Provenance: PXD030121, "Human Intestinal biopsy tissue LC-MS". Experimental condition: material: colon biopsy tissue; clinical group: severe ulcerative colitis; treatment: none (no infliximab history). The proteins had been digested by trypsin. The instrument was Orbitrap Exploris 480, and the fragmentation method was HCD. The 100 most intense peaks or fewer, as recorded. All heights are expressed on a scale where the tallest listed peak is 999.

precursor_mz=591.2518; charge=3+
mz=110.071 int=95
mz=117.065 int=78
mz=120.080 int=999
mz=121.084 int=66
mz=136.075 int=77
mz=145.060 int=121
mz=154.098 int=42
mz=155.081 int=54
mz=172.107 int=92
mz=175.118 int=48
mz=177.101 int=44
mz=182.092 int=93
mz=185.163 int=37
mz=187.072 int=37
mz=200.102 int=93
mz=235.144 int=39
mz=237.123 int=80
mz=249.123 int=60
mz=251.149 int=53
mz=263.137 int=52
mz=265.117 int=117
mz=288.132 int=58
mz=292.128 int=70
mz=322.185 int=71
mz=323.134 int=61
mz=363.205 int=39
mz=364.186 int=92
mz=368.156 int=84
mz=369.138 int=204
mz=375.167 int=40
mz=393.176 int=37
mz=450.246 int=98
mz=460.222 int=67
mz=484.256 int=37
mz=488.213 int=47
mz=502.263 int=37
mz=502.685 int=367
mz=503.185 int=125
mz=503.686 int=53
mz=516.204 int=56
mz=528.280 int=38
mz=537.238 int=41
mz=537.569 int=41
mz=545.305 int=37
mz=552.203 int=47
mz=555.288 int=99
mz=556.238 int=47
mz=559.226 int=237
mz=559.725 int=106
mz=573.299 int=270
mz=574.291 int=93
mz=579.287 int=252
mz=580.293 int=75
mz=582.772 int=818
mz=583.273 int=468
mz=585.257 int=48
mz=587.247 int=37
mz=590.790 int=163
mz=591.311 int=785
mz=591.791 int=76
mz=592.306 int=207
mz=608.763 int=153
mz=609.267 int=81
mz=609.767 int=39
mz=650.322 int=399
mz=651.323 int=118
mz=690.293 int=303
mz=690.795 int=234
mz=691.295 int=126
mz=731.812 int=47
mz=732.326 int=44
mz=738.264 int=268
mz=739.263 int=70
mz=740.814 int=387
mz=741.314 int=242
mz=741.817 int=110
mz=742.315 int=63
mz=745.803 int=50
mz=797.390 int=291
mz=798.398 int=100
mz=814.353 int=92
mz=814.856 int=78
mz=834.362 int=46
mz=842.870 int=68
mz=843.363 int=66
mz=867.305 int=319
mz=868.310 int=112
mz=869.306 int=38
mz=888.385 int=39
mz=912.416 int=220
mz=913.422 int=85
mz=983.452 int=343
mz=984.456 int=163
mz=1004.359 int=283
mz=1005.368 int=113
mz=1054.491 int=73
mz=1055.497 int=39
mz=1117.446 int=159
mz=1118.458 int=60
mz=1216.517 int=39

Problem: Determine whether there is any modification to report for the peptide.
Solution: Yes, report carbamidomethylation on C12 and carbamidomethylation on C13.

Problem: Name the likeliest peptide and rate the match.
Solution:
  SGFTYVLHEGEC[+57.0215]C[+57.0215]GR - very high

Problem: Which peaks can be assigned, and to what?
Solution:
  120.080 immonium F
  740.814 y12(2+)
  502.685 y8(2+)
  867.305 y7
  690.293 y11(2+)
  1004.359 y8
  738.264 y6
  741.314 y12(2+) M+1
  559.226 y9(2+)
  690.795 y11(2+) M+1
  1117.446 y9
  608.763 y10(2+)
  691.295 y11(2+) M+2
  503.185 y8(2+) M+1
  145.060 b2
  265.117 int(TY)
  1005.368 y8 M+1
  868.310 y7 M+1
  741.817 y12(2+) M+2
  559.725 y9(2+) M+1
  110.071 immonium H
  364.186 int(TYV)
  814.353 y13(2+)
  609.267 y10(2+) M+1
  237.123 int(TY-CO)
  814.856 y13(2+) M+1
  117.065 a2
  136.075 immonium Y
  292.128 b3
  739.263 y6 M+1
  842.870 y14(2+)
  121.084 immonium F M+1
  742.315 y12(2+) M+3
  1118.458 y9 M+1
  249.123 int(FT)
  503.686 y8(2+) M+2
  251.149 int(LH)
  263.137 int(YV)
  175.118 y1
  585.257 precursor-H2O(3+)
  552.203 y4
  556.238 b5
  731.812 y12-H2O(2+)
  375.167 b4-H2O
  609.767 y10(2+) M+2
  1216.517 y10
  235.144 int(YV-CO)
  869.306 y7 M+2
  393.176 b4
  187.072 int(EG)
Likely interfering peptide: QAADFAEQFR (2+, m/z 591.78): b2 200.102, y2 322.185, y3 450.246, y4 579.287, y5 650.322, y6 797.390, y7 912.416, y8 983.452, y9 1054.491